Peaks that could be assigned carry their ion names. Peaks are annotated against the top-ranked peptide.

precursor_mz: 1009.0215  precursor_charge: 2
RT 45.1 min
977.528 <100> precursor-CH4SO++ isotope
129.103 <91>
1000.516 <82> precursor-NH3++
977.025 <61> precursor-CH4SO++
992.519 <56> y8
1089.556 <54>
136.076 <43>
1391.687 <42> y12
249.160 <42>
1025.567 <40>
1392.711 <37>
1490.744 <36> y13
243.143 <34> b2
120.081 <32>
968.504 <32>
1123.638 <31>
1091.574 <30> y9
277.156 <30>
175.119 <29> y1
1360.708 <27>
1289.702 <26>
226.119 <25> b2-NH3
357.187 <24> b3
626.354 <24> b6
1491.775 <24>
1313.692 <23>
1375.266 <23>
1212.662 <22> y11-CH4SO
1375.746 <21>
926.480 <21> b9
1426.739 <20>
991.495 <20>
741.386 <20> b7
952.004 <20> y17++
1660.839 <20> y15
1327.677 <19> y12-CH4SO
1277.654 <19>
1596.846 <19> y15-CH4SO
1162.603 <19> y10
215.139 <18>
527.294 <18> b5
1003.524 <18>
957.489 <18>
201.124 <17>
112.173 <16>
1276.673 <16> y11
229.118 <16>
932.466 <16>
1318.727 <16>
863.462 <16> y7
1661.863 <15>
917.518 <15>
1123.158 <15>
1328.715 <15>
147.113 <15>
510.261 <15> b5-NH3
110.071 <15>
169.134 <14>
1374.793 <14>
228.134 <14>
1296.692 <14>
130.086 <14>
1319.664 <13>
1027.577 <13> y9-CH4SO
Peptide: NKNGLVDNAVEELM[+15.9949]SVLR, 0.99
Mods: oxidation on M14
Explained intensity: 45%
Backbone bonds with an ion: 11 of 17
Source protein: Adenylate kinase (adkA, Q6LYG0)
Location: 175-192
Protein's organism: Methanococcus maripaludis

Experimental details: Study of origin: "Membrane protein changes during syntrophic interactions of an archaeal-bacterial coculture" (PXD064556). The study's record names Nitratidesulfovibrio vulgaris str. Hildenborough and Methanococcus maripaludis S2. Sample conditions: treatment: monoculture; material: whole cells; medium: CCMA medium, anaerobic, 37 °C; time: stationary phase. Proteins were cut into peptides with trypsin. Precursors were fragmented using HCD; instrument: Orbitrap Exploris 480.